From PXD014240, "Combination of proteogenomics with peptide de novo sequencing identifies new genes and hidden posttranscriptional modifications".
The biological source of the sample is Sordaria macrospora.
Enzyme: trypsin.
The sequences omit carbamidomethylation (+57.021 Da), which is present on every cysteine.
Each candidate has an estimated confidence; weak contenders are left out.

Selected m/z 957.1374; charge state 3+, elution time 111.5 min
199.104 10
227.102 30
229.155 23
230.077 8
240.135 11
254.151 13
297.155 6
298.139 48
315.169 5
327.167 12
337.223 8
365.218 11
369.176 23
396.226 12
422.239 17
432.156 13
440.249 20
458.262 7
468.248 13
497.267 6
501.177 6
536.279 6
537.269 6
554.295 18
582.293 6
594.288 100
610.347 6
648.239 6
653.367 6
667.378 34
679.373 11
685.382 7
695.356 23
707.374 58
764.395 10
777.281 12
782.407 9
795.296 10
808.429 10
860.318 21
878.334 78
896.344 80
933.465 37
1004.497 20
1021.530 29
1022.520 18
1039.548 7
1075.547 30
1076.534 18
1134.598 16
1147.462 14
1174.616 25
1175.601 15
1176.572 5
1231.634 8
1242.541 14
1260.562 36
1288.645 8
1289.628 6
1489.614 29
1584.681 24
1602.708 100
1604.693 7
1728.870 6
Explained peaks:
mz,ion
229.155,y(2)+
230.077,internal GGD
298.139,internal PEA
315.169,internal GGLS
365.218,internal PPGI
369.176,internal PEAA
422.239,internal PPGIG
432.156,b(5)+
468.248,internal PEAAV
501.177,b(6)-H2O+
648.239,b(7)-H2O+
777.281,b(8)-H2O+
795.296,b(8)+
878.334,b(9)-H2O+
896.344,b(9)+
1147.462,b(12)+
1242.541,b(13)-H2O+
1260.562,b(13)+
1489.614,b(16)+
1584.681,b(17)-H2O+
1602.708,b(17)+
Interpretation: GGMGESFETPPGIGGDLPEAAVGGLSVGTLP
How sure: good, 90%
Runners-up: none found
Chemical formula: C125H197N31O44S
Monoisotopic mass: 2868.3851 Da
Matched intensity: 44%
Bonds covered: 8 of 30
Protein: Phosphoglycerate mutase family protein (SMACR_08675, A0A8S8ZLF3)
Protein positions: 202-232
Taxon: Sordaria macrospora
Neutral mass: 2868.390 Da
Residues whose order the peaks leave open: G1-E5, S6-E8, P10-G12, G14-D16, P18-T29, L30-P31